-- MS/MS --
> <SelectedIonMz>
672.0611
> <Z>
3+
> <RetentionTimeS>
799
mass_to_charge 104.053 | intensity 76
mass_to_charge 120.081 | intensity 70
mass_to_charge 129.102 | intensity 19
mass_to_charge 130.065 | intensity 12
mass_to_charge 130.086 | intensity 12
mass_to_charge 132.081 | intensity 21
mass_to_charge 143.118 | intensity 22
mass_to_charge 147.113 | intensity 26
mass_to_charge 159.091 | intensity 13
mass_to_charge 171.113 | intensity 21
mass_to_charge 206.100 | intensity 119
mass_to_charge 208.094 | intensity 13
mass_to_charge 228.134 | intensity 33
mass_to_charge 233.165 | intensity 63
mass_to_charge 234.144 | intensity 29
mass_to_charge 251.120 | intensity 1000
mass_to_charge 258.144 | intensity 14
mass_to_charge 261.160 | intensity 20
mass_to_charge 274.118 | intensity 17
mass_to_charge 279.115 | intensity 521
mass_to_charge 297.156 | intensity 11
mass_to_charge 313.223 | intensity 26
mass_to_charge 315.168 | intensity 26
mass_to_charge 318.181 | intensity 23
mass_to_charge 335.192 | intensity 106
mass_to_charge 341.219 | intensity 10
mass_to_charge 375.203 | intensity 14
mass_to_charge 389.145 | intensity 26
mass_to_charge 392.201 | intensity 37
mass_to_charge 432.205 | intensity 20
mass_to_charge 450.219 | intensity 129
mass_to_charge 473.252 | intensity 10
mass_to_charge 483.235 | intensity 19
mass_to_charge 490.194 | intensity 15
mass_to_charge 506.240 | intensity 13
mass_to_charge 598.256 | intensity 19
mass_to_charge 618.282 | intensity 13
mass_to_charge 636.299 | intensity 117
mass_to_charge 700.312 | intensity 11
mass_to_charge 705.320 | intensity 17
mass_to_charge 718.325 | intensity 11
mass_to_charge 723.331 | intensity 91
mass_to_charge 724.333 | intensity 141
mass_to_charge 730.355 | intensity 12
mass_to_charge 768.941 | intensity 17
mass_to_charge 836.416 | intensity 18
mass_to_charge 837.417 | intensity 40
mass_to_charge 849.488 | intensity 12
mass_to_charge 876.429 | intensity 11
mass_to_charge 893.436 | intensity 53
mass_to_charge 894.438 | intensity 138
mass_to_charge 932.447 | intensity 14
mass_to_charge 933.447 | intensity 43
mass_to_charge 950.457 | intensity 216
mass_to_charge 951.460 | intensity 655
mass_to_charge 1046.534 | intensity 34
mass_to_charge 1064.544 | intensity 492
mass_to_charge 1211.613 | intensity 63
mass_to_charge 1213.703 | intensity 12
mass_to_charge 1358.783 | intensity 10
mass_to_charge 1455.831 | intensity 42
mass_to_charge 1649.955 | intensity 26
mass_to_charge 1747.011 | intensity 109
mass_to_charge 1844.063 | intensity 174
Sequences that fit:
1. GIPPLSLRPANPLGIEIEK (fairly confident)
Modifications: none
Molecular formula: C92H156N24O26
Theoretical neutral mass: 2013.1623 Da
Precursor error: -0.4 ppm
Matched intensity: 9%
What each peak is: 147.113 = y1 +K, 768.941 = y14^2, 1649.955 = y15 +L, 1747.011 = y16 +P, 1844.063 = y17 +P, 171.113 = b2 +GI, 1213.703 = b12, 129.102 = y1-H2O, 130.086 = y1-NH3, 258.144 = y2-H2O, 143.118 = a2

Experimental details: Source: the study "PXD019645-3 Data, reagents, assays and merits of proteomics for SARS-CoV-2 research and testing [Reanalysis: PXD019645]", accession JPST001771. Cell lysates digested, peptides fractionated into many fractions (possibly stable isotope labelled), analysed by LC-MS/MS on an Orbitrap Fusion Lumos; reanalysed with MaxQuant. Sample conditions: material: cells. Protein cleavage by trypsin. Which instrument? Orbitrap Fusion Lumos.